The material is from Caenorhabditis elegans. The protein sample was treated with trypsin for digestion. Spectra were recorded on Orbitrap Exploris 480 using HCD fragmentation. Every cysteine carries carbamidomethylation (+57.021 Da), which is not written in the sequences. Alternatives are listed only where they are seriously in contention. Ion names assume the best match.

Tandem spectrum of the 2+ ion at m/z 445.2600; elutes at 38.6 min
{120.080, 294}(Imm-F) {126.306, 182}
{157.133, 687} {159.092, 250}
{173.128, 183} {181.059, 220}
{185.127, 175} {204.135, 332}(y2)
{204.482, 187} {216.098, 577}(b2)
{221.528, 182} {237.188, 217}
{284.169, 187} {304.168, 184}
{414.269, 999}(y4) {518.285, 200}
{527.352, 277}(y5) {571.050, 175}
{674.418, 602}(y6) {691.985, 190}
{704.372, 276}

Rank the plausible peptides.
SQFLPLGK 0.98